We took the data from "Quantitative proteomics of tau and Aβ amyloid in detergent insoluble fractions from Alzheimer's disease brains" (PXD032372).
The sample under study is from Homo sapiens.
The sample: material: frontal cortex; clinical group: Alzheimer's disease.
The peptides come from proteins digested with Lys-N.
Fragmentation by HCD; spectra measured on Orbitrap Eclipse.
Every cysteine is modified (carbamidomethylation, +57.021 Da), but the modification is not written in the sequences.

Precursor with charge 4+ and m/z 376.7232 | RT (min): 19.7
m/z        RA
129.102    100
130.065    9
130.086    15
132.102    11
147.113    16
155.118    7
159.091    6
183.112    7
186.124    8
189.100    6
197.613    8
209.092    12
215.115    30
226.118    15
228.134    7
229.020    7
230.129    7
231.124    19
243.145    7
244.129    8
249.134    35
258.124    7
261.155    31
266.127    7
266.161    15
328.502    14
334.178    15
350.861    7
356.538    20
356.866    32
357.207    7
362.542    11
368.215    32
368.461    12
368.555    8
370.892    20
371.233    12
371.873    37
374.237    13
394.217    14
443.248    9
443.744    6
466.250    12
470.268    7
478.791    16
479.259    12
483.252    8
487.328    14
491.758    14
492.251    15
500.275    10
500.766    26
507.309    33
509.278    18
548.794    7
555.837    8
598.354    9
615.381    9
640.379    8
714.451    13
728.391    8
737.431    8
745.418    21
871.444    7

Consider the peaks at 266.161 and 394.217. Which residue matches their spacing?
The spacing comes out at 128.056. That corresponds to glutamine (Q), residue mass 128.059.

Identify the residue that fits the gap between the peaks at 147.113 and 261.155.
A residue mass of 114.043, that of asparagine (N), matches the observed gap of 114.042.

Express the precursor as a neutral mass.
Evaluating 4 × (m/z − 1.00728) gives 1502.864 Da.

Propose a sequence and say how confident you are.
KHQPGGGKVQIINK (prob. 0.99)

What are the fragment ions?
129.102,y1-H2O
249.134,b2-NH3
507.309,y10^2+
261.155,y2
500.766,b10-NH3^2+
370.892,y11^3+
509.278,b10^2+
147.113,y1
266.161,b2
130.086,y1-NH3
394.217,b3
487.328,y4
374.237,y3
714.451,y6
500.275,b10-H2O^2+
598.354,y5-NH3
615.381,y5
555.837,y11^2+
197.613,b3^2+
244.129,y2-NH3
243.145,y2-H2O
189.100,b3-NH3^2+

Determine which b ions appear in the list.
b2, b3 and b10.

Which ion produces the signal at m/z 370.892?
Ion: y11^3+. m/z: 370.892. Corresponds to the last 11 residues (PGGGKVQIINK), charge 3+.